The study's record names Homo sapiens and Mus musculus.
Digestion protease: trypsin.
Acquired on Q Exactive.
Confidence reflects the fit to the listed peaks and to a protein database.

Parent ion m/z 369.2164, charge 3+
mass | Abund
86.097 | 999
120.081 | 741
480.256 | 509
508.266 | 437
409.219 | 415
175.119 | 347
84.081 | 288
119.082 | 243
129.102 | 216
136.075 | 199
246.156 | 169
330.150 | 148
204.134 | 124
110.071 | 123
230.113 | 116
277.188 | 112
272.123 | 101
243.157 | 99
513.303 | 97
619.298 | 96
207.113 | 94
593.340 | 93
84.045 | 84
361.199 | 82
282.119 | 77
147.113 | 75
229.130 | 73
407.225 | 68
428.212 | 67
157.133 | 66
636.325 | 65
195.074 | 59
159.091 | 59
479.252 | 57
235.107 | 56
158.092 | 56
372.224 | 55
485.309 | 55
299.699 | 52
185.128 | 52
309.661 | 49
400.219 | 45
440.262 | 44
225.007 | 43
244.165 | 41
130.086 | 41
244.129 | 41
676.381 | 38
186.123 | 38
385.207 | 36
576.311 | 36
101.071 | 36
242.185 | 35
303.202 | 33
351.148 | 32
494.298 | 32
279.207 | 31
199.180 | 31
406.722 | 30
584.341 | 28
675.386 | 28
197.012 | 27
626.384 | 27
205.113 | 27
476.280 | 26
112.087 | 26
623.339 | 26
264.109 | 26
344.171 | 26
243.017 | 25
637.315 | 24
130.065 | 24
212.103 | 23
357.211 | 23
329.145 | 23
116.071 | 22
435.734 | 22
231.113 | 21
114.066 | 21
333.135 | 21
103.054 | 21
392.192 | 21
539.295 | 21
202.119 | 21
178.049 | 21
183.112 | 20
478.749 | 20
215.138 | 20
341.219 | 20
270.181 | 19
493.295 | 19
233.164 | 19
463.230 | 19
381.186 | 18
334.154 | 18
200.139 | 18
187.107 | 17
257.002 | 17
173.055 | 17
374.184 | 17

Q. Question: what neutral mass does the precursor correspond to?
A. A neutral mass of 1104.627 Da follows from (m/z − 1.00728) × 3.

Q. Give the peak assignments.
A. {"175.119": "y1", "246.156": "y2", "409.219": "y3", "205.113": "y3++", "480.256": "y4", "593.340": "y5", "242.185": "b2", "357.211": "b3", "513.303": "b5", "626.384": "b6", "158.092": "y1-NH3", "229.130": "y2-NH3", "392.192": "y3-NH3", "463.230": "y4-NH3", "576.311": "y5-NH3", "675.386": "y6-NH3", "485.309": "a5", "270.181": "internal GVL", "272.123": "internal DGV", "341.219": "internal GVLA", "385.207": "internal DGVL", "400.219": "internal KDGV", "84.081": "immonium K-NH3", "86.097": "immonium L/I", "112.087": "immonium R-NH3", "136.075": "immonium Y"}

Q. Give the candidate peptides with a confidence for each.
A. LKDGVLAYAR
Reliability: 0.99
Also possible: none

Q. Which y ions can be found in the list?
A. y1, y2, y3, y4 and y5.

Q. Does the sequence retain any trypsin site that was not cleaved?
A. 1, namely after K2.

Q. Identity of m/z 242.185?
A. The ion at m/z 242.185 is b2, corresponding to the first 2 residues (LK), charge 1+.